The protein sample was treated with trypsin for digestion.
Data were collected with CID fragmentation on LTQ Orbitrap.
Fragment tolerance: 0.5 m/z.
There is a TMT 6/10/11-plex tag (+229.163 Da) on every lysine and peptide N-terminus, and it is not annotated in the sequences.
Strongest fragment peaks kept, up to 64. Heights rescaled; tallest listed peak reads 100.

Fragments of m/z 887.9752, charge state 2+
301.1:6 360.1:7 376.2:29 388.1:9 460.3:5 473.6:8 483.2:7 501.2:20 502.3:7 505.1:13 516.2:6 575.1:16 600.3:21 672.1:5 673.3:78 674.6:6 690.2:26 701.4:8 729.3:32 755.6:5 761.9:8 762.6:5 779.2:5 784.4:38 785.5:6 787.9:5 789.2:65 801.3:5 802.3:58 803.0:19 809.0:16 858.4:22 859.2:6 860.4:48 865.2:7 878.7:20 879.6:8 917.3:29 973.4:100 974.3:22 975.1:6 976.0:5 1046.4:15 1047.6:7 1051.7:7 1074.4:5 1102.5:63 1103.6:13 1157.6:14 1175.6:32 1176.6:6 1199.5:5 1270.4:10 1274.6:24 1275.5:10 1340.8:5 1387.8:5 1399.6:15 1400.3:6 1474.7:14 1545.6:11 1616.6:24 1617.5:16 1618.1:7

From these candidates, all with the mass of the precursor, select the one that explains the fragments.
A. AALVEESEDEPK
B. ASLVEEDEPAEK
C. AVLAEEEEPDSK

Choose B, ASLVEEDEPAEK.

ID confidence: secure, 99%
Annotated peaks: b1 301.1 | a2 360.1 | y1 376.2 | b2 388.1 | b3-18 483.2 | b3 501.2 | b3 isotope 502.3 | y2 505.1 | b4 600.3 | y4 673.3 | a5 701.4 | b5 729.3 | y5-18 784.4 | y5-18 isotope 785.5 | y5 802.3 | b6 858.4 | prec-18^2 878.7 | y6 917.3 | b7 973.4 | b7 isotope 974.3 | y7 1046.4 | a8 1074.4 | b8 1102.5 | b8 isotope 1103.6 | y8 1175.6 | y8 isotope 1176.6 | b9 1199.5 | b10 1270.4 | y9 1274.6 | y9 isotope 1275.5 | b11 1399.6 | y11 1474.7